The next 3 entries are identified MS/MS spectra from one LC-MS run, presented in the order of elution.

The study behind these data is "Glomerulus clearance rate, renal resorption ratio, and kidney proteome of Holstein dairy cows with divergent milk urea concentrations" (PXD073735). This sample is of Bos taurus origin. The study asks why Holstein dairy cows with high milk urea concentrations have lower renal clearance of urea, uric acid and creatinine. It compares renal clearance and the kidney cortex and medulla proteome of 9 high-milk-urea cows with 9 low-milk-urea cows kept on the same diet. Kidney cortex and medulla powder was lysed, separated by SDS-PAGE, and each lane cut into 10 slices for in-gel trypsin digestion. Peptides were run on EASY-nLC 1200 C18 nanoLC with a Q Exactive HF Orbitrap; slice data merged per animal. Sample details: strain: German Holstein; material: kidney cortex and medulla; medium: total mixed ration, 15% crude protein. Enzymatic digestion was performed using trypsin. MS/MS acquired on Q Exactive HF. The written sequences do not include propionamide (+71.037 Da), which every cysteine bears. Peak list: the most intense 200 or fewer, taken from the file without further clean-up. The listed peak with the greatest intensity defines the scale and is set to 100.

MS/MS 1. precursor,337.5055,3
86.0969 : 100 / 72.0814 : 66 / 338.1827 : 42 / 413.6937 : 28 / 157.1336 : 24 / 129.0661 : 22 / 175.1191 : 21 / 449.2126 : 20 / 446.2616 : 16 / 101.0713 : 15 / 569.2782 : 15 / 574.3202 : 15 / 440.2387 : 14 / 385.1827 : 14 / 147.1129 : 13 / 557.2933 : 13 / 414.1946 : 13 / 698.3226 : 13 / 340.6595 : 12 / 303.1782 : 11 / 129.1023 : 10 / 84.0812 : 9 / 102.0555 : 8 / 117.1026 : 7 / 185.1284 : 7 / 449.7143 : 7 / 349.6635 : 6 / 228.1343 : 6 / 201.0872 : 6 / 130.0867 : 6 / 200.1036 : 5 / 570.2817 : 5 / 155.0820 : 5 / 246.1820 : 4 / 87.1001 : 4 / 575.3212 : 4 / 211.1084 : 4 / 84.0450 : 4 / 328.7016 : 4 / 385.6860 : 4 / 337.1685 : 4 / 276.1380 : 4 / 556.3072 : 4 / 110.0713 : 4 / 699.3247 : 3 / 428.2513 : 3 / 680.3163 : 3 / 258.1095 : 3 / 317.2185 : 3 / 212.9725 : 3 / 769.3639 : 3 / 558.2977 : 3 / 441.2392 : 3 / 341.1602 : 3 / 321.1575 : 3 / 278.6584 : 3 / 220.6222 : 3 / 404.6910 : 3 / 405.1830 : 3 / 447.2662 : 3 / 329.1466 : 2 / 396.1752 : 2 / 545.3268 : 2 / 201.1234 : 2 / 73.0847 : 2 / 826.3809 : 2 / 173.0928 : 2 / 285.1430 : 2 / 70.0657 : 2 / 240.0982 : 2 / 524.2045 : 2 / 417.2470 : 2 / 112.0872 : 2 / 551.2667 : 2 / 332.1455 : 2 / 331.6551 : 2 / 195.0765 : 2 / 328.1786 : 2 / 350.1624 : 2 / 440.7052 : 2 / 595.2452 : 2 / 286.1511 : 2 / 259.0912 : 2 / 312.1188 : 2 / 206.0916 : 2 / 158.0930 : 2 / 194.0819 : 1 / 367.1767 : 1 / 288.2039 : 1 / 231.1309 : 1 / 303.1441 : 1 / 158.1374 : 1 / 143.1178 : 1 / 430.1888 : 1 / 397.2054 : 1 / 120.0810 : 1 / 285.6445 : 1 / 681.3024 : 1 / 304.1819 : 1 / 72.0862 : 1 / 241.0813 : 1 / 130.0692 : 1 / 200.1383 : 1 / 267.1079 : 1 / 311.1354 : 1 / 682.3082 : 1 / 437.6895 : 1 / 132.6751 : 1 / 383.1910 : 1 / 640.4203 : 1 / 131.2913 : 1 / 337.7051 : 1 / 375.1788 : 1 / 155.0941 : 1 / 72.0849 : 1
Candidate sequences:
* LAGAEEHQR 0.99
Interpreted peaks:
84.0450: immonium E-H2O
86.0969: immonium L/I
87.1001: immonium L/I 13C
101.0713: immonium Q
102.0555: immonium E
110.0713: immonium H
112.0872: immonium R-NH3
129.0661: internal AG
130.0692: internal AG 13C
157.1336: a2
158.0930: y1-NH3
158.1374: a2 13C
173.0928: internal AE-CO
175.1191: y1
185.1284: b2
200.1036: internal AGA
201.0872: internal AE
220.6222: y3²⁺
240.0982: internal GAE-H2O
241.0813: internal EE-H2O
258.1095: internal GAE
259.0912: internal EE
267.1079: internal EH
276.1380: y4-H2O²⁺
285.1430: y4²⁺
285.6445: y4²⁺ 13C
286.1511: y2-NH3
303.1782: y2
304.1819: y2 13C
329.1466: internal AGAE
340.6595: y5-H2O²⁺
341.1602: y5-H2O²⁺ 13C
349.6635: y5²⁺
350.1624: y5²⁺ 13C
385.1827: y6²⁺
385.6860: y6²⁺ 13C
404.6910: y7-H2O²⁺
405.1830: y7-NH3²⁺
413.6937: y7²⁺
414.1946: y7²⁺ 13C
440.2387: y3
441.2392: y3 13C
449.2126: y8²⁺
449.7143: y8²⁺ 13C
551.2667: y4-H2O
569.2782: y4
570.2817: y4 13C
680.3163: y5-H2O
681.3024: y5-NH3
682.3082: y5-NH3 13C
698.3226: y5
699.3247: y5 13C
769.3639: y6
826.3809: y7

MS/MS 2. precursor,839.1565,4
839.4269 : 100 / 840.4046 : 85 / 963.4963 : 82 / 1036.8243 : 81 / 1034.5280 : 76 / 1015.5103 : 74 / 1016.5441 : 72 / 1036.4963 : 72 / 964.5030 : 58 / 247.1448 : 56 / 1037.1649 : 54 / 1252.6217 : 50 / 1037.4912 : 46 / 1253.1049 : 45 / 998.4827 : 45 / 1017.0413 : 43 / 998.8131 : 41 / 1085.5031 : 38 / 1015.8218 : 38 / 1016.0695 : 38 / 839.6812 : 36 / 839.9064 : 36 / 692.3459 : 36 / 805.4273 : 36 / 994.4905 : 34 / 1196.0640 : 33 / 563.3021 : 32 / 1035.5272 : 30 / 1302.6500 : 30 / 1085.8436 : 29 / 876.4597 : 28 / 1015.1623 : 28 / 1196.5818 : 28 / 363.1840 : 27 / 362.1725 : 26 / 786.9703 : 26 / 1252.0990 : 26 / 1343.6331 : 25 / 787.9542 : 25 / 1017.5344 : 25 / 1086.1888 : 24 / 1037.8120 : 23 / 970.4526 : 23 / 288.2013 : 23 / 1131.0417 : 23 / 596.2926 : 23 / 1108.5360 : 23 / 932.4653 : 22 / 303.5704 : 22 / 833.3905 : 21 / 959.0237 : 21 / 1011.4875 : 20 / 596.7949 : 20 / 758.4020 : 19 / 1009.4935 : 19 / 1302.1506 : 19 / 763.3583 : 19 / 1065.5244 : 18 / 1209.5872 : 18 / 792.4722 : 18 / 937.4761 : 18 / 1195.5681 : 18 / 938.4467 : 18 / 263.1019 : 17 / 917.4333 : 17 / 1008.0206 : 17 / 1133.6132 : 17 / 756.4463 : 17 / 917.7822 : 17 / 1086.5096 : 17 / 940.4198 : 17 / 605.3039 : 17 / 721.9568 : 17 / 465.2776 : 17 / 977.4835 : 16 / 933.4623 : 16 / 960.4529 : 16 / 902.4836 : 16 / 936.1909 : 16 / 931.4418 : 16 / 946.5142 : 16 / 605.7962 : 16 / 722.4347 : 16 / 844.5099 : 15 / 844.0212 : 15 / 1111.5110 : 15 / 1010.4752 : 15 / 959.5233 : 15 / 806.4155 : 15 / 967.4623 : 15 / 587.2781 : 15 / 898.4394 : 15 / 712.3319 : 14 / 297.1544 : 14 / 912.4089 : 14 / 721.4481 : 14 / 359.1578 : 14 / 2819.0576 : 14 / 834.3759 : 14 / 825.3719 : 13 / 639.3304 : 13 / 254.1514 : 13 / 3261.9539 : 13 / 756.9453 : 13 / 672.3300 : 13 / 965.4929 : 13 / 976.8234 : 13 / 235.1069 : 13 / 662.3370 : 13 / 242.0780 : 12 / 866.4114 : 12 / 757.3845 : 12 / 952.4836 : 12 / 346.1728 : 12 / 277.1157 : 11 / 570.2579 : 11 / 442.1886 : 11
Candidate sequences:
* VFDSGVM[Oxidation]VIELQSHKEEEM[Oxidation]VASALETVSEK 0.99
Interpreted peaks:
247.1448: b2
359.1578: internal DSGV
362.1725: b3
363.1840: y3
563.3021: y5
587.2781: b6-H2O
605.3039: b6
692.3459: y6
805.4273: y7
825.3719: y15-H2O²⁺
833.3905: b8-H2O
834.3759: y15²⁺
876.4597: y8
898.4394: y16²⁺
963.4963: y9
964.5030: y9 13C
1010.4752: y18²⁺
1016.5441: y10-H2O
1034.5280: y10
1035.5272: y10 13C
1036.4963: y28³⁺
1036.8243: y28³⁺ 13C
1037.1649: y28³⁺ 13C2
1037.4912: y28³⁺ 13C3
1065.5244: y19-H2O²⁺
1085.5031: y29³⁺
1085.8436: y29³⁺ 13C
1131.0417: y20²⁺
1133.6132: y11
1195.5681: y21²⁺
1196.0640: b21²⁺
1252.0990: y22²⁺

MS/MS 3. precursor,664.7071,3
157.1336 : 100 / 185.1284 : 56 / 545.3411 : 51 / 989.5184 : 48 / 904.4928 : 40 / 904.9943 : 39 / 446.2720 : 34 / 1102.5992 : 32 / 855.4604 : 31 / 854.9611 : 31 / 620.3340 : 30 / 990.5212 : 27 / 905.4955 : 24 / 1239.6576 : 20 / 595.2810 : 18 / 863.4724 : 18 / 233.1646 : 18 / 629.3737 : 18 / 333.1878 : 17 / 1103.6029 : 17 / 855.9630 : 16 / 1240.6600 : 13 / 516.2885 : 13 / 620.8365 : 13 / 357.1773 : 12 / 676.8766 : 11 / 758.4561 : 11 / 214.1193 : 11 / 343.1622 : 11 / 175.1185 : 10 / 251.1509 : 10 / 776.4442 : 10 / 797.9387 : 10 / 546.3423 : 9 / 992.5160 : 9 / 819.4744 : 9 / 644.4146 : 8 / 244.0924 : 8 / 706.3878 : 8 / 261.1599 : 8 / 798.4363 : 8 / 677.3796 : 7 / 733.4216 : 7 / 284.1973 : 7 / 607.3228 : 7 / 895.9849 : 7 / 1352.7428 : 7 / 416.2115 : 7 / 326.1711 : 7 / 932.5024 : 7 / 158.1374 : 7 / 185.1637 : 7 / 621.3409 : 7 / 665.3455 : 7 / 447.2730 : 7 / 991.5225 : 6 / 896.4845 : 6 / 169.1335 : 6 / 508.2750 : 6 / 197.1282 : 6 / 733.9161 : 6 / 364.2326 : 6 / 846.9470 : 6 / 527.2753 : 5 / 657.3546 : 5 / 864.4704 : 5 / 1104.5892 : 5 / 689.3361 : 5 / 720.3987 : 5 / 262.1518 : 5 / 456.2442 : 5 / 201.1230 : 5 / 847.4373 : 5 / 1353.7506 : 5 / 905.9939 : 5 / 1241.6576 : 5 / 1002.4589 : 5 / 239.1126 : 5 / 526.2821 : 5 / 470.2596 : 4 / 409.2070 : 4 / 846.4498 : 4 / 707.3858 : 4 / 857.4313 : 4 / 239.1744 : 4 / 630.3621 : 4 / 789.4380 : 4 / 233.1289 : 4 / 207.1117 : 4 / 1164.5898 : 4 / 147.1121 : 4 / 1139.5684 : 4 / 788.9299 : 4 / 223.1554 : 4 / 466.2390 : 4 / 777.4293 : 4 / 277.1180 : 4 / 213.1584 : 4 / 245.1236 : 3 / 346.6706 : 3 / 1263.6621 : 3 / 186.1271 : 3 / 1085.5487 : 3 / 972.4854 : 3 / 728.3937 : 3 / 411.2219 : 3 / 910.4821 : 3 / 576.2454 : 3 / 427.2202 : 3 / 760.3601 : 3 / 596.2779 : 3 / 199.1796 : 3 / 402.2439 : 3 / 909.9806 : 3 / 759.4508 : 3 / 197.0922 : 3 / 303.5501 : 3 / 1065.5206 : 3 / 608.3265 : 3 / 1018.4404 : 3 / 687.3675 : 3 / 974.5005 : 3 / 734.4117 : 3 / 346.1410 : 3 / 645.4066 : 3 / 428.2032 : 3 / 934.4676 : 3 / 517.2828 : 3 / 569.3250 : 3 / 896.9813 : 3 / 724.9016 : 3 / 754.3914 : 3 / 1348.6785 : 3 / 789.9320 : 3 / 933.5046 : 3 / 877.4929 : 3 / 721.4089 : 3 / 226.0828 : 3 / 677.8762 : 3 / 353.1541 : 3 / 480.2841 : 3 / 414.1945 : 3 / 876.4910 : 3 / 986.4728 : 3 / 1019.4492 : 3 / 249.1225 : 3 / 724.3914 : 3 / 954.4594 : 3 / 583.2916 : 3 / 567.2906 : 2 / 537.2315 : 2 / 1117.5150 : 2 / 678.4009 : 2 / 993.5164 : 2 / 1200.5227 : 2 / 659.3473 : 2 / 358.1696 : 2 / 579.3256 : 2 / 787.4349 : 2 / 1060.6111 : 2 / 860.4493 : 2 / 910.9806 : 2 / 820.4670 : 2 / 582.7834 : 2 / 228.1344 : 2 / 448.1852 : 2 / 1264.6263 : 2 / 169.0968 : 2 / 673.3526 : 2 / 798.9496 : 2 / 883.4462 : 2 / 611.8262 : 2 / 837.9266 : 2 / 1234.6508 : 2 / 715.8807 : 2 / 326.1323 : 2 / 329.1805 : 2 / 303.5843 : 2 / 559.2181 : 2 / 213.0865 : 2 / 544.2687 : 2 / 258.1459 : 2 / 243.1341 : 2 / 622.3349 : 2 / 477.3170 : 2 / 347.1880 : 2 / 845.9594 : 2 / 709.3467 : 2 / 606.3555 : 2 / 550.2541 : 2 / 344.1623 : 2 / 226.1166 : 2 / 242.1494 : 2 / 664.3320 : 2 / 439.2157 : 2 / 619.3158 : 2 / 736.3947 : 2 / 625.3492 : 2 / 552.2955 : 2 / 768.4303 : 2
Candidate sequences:
* AIVNELLHLGCNVVIASR 0.99
Interpreted peaks:
157.1336: a2
158.1374: a2 13C
175.1185: y1
185.1284: b2
185.1637: internal IV-CO
213.1584: internal IV
214.1193: internal VN
223.1554: internal LH-CO
226.0828: internal NE-H2O
243.1341: internal EL
244.0924: internal NE
245.1236: y2-NH3
251.1509: internal LH
262.1518: y2
284.1973: b3
333.1878: y3
343.1622: internal VNE
344.1623: internal VNE 13C
357.1773: internal NEL
364.2326: internal LLH
446.2720: y4
447.2730: y4 13C
456.2442: internal IVNE
470.2596: internal NELL
477.3170: internal LLHL
527.2753: b5
545.3411: y5
546.3423: y5 13C
611.8262: y11-NH3²⁺
620.3340: y11²⁺
620.8365: y11²⁺ 13C
621.3409: y11²⁺ 13C2
644.4146: y6
676.8766: y12²⁺
677.3796: y12²⁺ 13C
677.8762: y12²⁺ 13C2
715.8807: b13-NH3²⁺
724.3914: b13²⁺
724.9016: y13-NH3²⁺
733.4216: y13²⁺
758.4561: y7
788.9299: y14-H2O²⁺
789.4380: y14-H2O²⁺ 13C
797.9387: y14²⁺
798.4363: y14²⁺ 13C
845.9594: y15-H2O²⁺
846.4498: y15-NH3²⁺
846.9470: y15-NH3²⁺ 13C
854.9611: y15²⁺
855.4604: y15²⁺ 13C
855.9630: y15²⁺ 13C2
895.9849: y16-NH3²⁺
896.4845: y16-NH3²⁺ 13C
896.9813: y16-NH3²⁺ 13C2
904.4928: y16²⁺
904.9943: y16²⁺ 13C
905.4955: y16²⁺ 13C2
905.9939: y16²⁺ 13C3
932.5024: y8
933.5046: y8 13C
972.4854: y9-NH3
989.5184: y9
990.5212: y9 13C
991.5225: y9 13C2
1060.6111: b10
1102.5992: y10
1103.6029: y10 13C
1234.6508: b11
1239.6576: y11
1240.6600: y11 13C
1241.6576: y11 13C2
1352.7428: y12
1353.7506: y12 13C
Likely also present: THNLEPYFESFINNLR (3+), giving b2 239.1126, b3 353.1541, y3 402.2439, b4 466.2390, y4 516.2885, b5 595.2810, y5 629.3737, y6 776.4442, y7 863.4724, y8 992.5160